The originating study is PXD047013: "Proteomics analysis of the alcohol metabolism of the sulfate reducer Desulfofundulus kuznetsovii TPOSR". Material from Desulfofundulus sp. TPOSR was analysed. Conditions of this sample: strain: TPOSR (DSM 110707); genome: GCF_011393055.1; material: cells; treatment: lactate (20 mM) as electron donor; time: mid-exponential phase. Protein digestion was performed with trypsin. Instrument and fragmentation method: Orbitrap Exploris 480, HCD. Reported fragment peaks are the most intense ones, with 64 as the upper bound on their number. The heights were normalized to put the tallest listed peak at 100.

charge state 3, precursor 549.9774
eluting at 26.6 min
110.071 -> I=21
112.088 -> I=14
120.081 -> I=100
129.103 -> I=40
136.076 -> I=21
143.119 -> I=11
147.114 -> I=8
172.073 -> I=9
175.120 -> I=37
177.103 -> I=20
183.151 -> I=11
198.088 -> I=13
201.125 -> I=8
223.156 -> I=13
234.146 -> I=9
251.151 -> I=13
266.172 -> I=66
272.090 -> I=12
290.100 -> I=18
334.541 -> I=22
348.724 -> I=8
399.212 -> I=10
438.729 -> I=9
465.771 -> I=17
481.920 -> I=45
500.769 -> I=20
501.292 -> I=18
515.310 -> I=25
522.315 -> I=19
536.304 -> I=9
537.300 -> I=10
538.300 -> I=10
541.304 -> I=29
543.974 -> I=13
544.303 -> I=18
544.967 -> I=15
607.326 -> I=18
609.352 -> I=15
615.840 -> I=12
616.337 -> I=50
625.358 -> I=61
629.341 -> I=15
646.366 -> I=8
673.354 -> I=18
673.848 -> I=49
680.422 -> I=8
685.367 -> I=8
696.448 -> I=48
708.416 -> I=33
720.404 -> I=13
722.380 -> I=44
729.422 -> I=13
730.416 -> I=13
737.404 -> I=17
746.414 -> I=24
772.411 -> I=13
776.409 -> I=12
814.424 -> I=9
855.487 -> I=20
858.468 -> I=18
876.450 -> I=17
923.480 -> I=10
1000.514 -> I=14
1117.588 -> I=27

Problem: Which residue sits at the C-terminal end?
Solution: Residue: arginine (R).

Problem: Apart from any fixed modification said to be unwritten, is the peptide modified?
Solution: No modifications to list.

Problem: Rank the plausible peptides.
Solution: GNARPLVFFDTVRR 0.99

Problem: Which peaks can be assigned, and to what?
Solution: Imm-R-NH3 at 112.088 | Imm-F at 120.081 | b(2)+ at 172.073 | y(1)+ at 175.120 | y(4)++ at 266.172 | b(4)+ at 399.212 | p-H2O+++ at 543.974 | p-NH3+++ at 544.303 | b(6)+ at 609.352 | y(10)++ at 625.358 | y(5)-NH3+ at 629.341 | y(5)+ at 646.366 | a(7)+ at 680.422 | b(7)+ at 708.416 | y(12)-NH3++ at 730.416 | b(13)++ at 737.404 | y(6)-NH3+ at 776.409 | b(8)+ at 855.487 | y(7)-NH3+ at 923.480 | b(10)+ at 1117.588

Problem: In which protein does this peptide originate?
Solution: Cysteine--tRNA ligase (cysS, A0A6N7IR01, Desulfofundulus thermobenzoicus), residues 38 to 51 (shared; other genes: 1).

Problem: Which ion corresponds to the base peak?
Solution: The ion at m/z 120.081 is Imm-F, corresponding to the immonium ion of phenylalanine.

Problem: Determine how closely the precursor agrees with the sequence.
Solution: Using the theoretical m/z of 549.9741, one obtains an error of +6.0 ppm.

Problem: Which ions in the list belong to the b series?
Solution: b2, b4, b6, b7, b8, b10 and b13.